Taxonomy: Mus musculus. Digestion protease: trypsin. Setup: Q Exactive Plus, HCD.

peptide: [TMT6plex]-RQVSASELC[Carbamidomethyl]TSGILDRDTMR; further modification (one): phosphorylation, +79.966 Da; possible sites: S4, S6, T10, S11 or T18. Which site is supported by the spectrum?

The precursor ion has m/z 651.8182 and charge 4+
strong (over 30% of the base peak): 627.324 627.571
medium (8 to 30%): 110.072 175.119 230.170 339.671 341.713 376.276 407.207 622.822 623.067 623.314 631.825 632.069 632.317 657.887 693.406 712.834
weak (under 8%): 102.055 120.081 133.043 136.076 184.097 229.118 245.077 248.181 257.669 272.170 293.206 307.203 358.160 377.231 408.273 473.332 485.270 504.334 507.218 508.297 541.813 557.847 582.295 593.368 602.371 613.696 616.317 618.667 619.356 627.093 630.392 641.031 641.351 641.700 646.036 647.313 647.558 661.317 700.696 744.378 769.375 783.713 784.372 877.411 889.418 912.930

So it is S4: [TMT6plex]-RQVS[Phospho]ASELC[Carbamidomethyl]TSGILDRDTMR. The signal assigned to y15++ at 877.411 and y16++ at 912.930 is compatible with S4 and not with S6. Modification at S4 explains y13++ at 769.375, y15++ at 877.411 and y16++ at 912.930; modification at T10 does not. There is a fit between y12++ at 712.834, y13++ at 769.375 and y16++ at 912.930 and S4, and none between y12++ at 712.834, y13++ at 769.375 and y16++ at 912.930 and S11.

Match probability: 0.99
Ions assigned: 102.055 -> imm E | 133.043 -> imm C(cam) | 175.119 -> y1+ | 230.170 -> intact tag | 257.669 -> b2++ | 307.203 -> b3++ | 339.671 -> y5++ | 341.713 -> b4-H3PO4++ | 377.231 -> b5-H3PO4++ | 407.207 -> y3+ | 485.270 -> b7-H3PO4++ | 541.813 -> b8-H3PO4++ | 582.295 -> y10++ | 627.324 -> prec-H3PO4++++ | 627.571 -> prec-H3PO4++++ 13C | 647.313 -> prec-H2O++++ | 647.558 -> prec-NH3++++ | 712.834 -> y12++ | 744.378 -> b12-H3PO4++ | 769.375 -> y13++ | 877.411 -> y15++ | 889.418 -> y7-NH3+ | 912.930 -> y16++